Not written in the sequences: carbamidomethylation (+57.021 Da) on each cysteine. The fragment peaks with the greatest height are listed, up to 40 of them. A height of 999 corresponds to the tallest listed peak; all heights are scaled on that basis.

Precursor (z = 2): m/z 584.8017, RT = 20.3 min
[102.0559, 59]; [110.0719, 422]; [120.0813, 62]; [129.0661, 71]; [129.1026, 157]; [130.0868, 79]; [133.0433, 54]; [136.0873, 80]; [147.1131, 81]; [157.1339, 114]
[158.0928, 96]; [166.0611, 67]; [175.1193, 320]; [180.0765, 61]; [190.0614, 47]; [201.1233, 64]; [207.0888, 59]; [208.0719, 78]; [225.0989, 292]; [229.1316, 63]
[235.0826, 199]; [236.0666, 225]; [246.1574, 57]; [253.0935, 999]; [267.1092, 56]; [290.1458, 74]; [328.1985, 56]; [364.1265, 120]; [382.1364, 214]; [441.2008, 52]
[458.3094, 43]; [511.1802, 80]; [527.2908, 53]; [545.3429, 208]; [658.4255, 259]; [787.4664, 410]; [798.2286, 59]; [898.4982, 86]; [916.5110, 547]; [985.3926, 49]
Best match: DHEELSLVAR
Reliability: 0.99
Elemental formula: C49H81N15O18
Monoisotopic mass: 1167.5884 Da
Mass error: +0.4 ppm
Observed mass: 1167.589 Da
Stretches of unproven order: L7-V8
Marked peaks:
  102.06 immonium E
  110.07 immonium H
  158.09 y1-17
  175.12 y1
  201.12 internal LS
  225.10 a2
  229.13 y2-17
  235.08 b2-18
  246.16 y2
  253.09 b2
  267.11 internal HE
  328.20 y3-17
  364.13 b3-18
  382.14 b3
  458.31 y4
  511.18 b4
  527.29 y9^2+
  545.34 y5
  658.43 y6
  787.47 y7
  898.50 y8-18
  916.51 y8

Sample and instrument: Cleavage enzyme: trypsin. Instrument: Q Exactive; fragmentation: HCD.